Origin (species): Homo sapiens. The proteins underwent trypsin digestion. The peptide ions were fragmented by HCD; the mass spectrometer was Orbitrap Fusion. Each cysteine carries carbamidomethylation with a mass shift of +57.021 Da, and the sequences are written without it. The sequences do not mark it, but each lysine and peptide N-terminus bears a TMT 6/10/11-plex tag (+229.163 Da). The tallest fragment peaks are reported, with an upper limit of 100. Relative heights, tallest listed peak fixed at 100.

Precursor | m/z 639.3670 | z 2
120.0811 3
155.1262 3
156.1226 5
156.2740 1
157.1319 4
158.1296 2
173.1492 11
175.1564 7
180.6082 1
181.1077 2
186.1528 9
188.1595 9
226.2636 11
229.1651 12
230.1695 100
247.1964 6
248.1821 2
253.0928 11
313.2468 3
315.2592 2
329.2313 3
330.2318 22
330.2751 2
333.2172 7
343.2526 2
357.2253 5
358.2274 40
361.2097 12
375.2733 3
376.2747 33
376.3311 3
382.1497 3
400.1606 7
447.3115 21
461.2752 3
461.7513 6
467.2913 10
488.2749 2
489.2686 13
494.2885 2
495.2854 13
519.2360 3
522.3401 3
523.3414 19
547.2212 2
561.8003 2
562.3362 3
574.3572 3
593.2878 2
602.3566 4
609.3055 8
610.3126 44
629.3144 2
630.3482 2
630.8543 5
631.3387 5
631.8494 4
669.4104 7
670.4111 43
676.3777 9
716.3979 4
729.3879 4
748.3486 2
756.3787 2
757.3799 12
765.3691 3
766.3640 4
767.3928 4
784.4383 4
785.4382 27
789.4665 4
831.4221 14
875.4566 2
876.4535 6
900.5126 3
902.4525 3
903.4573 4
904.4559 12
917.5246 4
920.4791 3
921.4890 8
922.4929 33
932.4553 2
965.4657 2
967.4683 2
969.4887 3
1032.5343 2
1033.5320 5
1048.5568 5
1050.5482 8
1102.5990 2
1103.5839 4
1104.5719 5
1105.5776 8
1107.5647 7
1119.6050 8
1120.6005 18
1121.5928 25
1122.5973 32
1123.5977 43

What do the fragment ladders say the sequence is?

The 2+ precursor at m/z 639.3670 corresponds to a neutral mass of 1276.719 Da.

Take water plus a proton (19.018) as the start and read the y series from the C-terminus:
y1 376.2747: +357.2569 = K(+229.16)
y2 447.3115: +71.0368 = A
y3 562.3362: +115.0247 = D
y4 676.3777: +114.0415 = N
y5 789.4665: +113.0888 = L/I
y6 917.5246: +128.0581 = Q
Going from the last y ion to the whole peptide (MH+): 360.20 = M with the terminal +229.16

b series, reading in from the N-terminus, initial value a proton (1.007):
b1 361.2097: +360.2024 = M with the terminal +229.16
b2 489.2686: +128.0589 = Q
b3 602.3566: +113.0880 = L/I
b4 716.3979: +114.0413 = N
b5 831.4221: +115.0242 = D
b6 902.4525: +71.0304 = A
Beyond the last b ion, up to the whole peptide (MH+, less water): 357.26 = K(+229.16)

Result: MQINDAK, 1276.722 Da (calculated). Telling L from I takes more than these masses.

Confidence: 0.99
Interpreted peaks:
230.1695 intact tag
333.2172 a1
361.2097 b1
376.2747 y1
447.3115 y2
461.2752 a2
489.2686 b2
562.3362 y3
574.3572 a3
602.3566 b3
630.8543 parent-NH3(2+)
676.3777 y4
716.3979 b4
789.4665 y5
831.4221 b5
902.4525 b6
917.5246 y6